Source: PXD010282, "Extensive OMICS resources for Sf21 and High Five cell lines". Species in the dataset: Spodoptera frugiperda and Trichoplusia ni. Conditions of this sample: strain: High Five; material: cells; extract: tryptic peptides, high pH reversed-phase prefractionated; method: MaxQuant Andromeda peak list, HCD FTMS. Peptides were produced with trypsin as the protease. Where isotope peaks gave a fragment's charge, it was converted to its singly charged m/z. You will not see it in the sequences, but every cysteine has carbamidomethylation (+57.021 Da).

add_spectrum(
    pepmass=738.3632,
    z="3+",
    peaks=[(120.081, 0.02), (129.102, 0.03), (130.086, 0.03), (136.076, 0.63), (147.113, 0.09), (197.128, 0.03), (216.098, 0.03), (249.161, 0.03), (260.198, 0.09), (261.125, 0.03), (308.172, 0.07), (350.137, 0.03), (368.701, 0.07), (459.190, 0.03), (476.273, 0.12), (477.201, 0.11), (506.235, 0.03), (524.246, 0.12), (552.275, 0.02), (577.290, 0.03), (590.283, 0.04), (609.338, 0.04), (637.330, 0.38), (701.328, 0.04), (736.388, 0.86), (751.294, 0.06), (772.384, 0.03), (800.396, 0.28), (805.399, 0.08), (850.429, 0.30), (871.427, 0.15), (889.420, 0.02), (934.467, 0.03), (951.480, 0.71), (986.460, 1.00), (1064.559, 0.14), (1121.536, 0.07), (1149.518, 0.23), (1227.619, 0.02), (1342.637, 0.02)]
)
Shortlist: {"VAHSELYADYLTNPYSEIK": 0.99}
Modifications: none | Calculated mass: 2212.0688 Da | Precursor error: -0.5 ppm | Intensity explained: 92% | Bonds covered: 13 of 18 | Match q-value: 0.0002 | From protein: Golgi-specific brefeldin A-resistance guanine nucleotide exchange factor 1 (LOC113503891, A0A7E5WNB1) | Taxon: Trichoplusia ni | Observed mass: 2212.068 Da | Order not shown by the fragments: V1-H3, S4-E5, P14-Y15, S16-E17
Fragment ions: 986.460 is b9; 736.388 is y6; 951.480 is y8; 136.076 is imm Y; 637.330 is b6; 850.429 is y7; 800.396 is b7; 1149.518 is b10; 871.427 is b8; 1064.559 is y9; 524.246 is b5; 476.273 is y4; 477.201 is int. PYSE; 260.198 is y2; 147.113 is y1; 308.172 is b3; 368.701 is y6²⁺; 609.338 is a6; 590.283 is int. PYSEI; 261.125 is int. PY; 216.098 is int. TN; 129.102 is y1-H2O; 130.086 is y1-NH3; 506.235 is b5-H2O; 350.137 is int. YAD; 1342.637 is y11; 1227.619 is y10